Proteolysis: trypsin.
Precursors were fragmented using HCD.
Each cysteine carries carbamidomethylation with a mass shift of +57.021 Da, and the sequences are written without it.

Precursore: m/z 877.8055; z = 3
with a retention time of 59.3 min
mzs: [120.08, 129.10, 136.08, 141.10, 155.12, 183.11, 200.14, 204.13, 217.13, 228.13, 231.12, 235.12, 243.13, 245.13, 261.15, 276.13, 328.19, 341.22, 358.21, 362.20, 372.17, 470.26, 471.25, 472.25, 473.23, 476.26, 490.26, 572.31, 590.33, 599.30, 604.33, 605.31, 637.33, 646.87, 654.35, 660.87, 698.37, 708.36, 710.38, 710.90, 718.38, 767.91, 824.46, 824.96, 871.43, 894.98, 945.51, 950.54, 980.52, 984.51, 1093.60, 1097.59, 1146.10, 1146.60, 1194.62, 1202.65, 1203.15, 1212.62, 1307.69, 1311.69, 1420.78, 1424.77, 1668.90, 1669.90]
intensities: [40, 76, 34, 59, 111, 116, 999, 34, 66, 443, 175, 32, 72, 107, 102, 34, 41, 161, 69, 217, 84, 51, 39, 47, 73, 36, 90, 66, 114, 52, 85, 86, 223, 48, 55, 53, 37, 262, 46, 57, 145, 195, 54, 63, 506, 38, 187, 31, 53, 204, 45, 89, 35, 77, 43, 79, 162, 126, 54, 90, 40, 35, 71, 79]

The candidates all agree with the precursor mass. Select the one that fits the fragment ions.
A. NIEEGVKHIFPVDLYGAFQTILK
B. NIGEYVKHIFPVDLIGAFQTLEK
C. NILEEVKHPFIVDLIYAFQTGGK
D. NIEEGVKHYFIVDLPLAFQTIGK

Choice C, NILEEVKHPFIVDLIYAFQTGGK.

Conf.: 90%
What each peak is:
* 120.08 = F immonium
* 129.10 = y1-H2O
* 136.08 = Y immonium
* 200.14 = a2
* 204.13 = y2
* 217.13 = int PF-CO
* 228.13 = b2
* 235.12 = int HP
* 243.13 = int LE
* 245.13 = int PF
* 261.15 = y3
* 276.13 = int FQ
* 328.19 = int IVD
* 341.22 = b3
* 358.21 = int PFI
* 362.20 = y4
* 372.17 = int LEE
* 470.26 = b4
* 471.25 = int LEEV
* 472.25 = y5-H2O
* 473.23 = y5-NH3
* 490.26 = y5
* 572.31 = int PFIVD
* 599.30 = b5
* 604.33 = b10++
* 637.33 = y6
* 660.87 = b11++
* 698.37 = b6
* 708.36 = y7
* 767.91 = b13++
* 824.46 = b14++
* 824.96 = b14++ isotope
* 871.43 = y8
* 945.51 = b8-H2O
* 984.51 = y9
* 1097.59 = y10
* 1146.10 = y20++
* 1146.60 = y20++ isotope
* 1202.65 = y21++
* 1203.15 = y21++ isotope
* 1212.62 = y11
* 1311.69 = y12
* 1424.77 = y13
* 1668.90 = y15
* 1669.90 = y15 isotope